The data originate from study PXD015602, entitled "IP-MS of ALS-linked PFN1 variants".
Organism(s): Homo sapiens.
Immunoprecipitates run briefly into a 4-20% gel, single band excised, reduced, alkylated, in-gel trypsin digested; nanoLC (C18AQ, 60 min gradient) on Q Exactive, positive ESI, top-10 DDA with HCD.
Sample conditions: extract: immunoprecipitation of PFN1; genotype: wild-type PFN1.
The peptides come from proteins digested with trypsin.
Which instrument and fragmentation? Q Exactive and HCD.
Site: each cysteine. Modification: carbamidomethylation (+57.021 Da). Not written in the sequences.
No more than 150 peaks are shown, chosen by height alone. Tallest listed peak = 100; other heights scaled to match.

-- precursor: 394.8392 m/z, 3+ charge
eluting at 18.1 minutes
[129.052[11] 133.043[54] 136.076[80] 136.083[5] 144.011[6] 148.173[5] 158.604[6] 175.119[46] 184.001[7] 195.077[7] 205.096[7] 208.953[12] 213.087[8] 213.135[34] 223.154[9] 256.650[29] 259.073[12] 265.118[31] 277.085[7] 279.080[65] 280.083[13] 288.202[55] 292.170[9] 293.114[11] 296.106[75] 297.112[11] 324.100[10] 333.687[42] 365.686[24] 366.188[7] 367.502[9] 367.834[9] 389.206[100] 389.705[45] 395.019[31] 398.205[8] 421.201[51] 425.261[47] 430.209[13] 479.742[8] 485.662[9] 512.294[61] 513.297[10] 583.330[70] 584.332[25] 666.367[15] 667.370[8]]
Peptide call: CYEM[+15.9949]ASHLR - 0.99
Modified residues: oxidation on M4
Error: +0.0 ppm
Backbone bonds with an ion: 7 of 8
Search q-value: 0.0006
Protein: Profilin-1 (PFN1, P07737)
Protein positions: 128-136
Taxon: Homo sapiens
Precursor neutral mass: 1181.496 Da
Stretches of unproven order: C1-Y2
Annotation: 133.043 a1, 136.076 immonium Y, 175.119 y1, 213.135 y3++, 256.650 y4++, 259.073 EM[+15.9949]-H2O internal, 265.118 YE-CO internal, 277.085 EM[+15.9949] internal, 288.202 y2, 292.170 y5++, 293.114 YE internal, 296.106 a2, 297.112 a2 isotope, 324.100 b2, 333.687 y6-CH4SO++, 365.686 y6++, 366.188 y6++ isotope, 421.201 y7-H2O++, 425.261 y3, 430.209 y7++, 512.294 y4, 513.297 y4 isotope, 583.330 y5, 584.332 y5 isotope, 666.367 y6-CH4SO, 667.370 y6-CH4SO isotope